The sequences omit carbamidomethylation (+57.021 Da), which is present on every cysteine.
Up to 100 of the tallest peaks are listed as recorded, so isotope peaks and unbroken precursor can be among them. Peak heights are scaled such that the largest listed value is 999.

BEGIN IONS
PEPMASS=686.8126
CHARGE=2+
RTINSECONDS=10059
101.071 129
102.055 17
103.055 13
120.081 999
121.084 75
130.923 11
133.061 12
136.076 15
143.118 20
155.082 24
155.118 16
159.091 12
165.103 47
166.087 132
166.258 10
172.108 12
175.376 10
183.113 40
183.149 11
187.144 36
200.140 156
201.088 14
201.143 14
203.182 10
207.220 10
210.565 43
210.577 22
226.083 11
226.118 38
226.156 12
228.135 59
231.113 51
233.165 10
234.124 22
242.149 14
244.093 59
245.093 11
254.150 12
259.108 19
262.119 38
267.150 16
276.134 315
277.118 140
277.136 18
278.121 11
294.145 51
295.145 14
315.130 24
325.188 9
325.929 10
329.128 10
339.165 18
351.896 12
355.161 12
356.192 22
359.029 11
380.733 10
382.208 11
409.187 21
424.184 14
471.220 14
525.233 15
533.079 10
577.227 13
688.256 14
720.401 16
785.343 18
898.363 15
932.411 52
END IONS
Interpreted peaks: 166.087 = y1 +F, 294.145 = y2 +Q, 228.135 = b2 +NL, 356.192 = b3 +Q, 471.220 = b4 +D, 785.343 = b7 +AEN, 932.411 = b8 +F, 276.134 = y2-H2O, 277.118 = y2-NH3, 424.184 = y3-NH3, 339.165 = b3-NH3, 525.233 = b5-NH3, 200.140 = a2, 201.088 = internal AE, 234.124 = internal NF-CO, 242.149 = internal LQ, 244.093 = internal QD, 262.119 = internal NF, 267.150 = internal FF-CO, 295.145 = internal FF, 315.130 = internal QDA, 409.187 = internal NFF, 101.071 = immonium Q, 102.055 = immonium E, 120.081 = immonium F, 121.084 = immonium F iso1, 201.143 = a2 iso1, 245.093 = internal QD iso1, 277.136 = y2-H2O iso1, 278.121 = y2-NH3 iso1
Best hit: NLQDAENFFQF [0.99]
Modified residues: none
Chemical formula: C63H85N15O20
Explained intensity: 79%
From protein: Spectrin beta chain, erythrocytic (SPTB, P11277)
Location: 738-748
Protein's organism: Homo sapiens
Precursor neutral mass: 1371.611 Da
Specificity: one end was not made by the enzyme

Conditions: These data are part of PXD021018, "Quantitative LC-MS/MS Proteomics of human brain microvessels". Source species: Homo sapiens. Recorded for this sample: material: brain microvessels; extract: tryptic peptides (FASP). The enzyme used for digestion was trypsin. The peptide ions were fragmented by HCD; the mass spectrometer was Q Exactive HF.